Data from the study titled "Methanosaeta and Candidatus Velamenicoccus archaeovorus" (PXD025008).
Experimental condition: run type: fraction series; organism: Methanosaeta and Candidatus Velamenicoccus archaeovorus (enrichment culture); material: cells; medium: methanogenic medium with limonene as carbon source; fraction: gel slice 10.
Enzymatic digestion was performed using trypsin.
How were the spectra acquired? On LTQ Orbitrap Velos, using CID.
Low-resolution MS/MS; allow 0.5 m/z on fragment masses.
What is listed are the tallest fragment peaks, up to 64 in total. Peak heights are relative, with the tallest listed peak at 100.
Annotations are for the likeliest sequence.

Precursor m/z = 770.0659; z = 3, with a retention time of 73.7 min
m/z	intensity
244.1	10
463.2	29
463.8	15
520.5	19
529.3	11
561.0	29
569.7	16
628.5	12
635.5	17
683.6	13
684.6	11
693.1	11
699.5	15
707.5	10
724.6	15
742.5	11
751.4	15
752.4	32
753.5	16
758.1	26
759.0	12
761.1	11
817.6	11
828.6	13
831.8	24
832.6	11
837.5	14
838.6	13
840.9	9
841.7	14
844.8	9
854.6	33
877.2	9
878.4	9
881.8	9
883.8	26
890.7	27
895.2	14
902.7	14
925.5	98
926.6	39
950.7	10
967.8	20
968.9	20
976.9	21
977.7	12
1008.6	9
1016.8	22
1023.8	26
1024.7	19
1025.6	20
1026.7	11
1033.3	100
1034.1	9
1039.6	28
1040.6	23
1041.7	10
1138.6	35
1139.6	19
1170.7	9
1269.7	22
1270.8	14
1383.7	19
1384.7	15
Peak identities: y2+ +PK at 244.1; y5+ +DGI at 529.3; y6+ +V at 628.5; y7+ +A at 699.5; y8+ +E at 828.6; y9+ +P at 925.5; y10+ +N at 1039.6; y10++ at 520.5; y11+ +M at 1170.7; y13++ +TL at 693.1; b9+ at 837.5; b11+ +ST at 1025.6; b12+ +L at 1138.6; b13+ +M at 1269.7; b13++ at 635.5; b14+ +N at 1383.7; b17++ +PEA at 840.9; b18++ +V at 890.7; b21++ +DGI at 1033.3; b12-H2O++ at 561.0; b20++ or y19++ at 976.9; y9+ iso1 at 926.6; b11+ iso1 at 1026.7; y10+ iso1 at 1040.6; b12+ iso1 at 1139.6; b13+ iso1 at 1270.8
Best hit: ALGNPVGDISTLMNPEAVDGIPK
Confidence in the match: confident, 99%
Modifications: none | Elemental formula: C100H166N26O34S | Precursor error: -0.9 ppm | Share of listed intensity explained: 52% | Bonds covered: 11 of 22 | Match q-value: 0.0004 | Order not fixed by the main ion series: A1-I9, D19-I21, P22-K23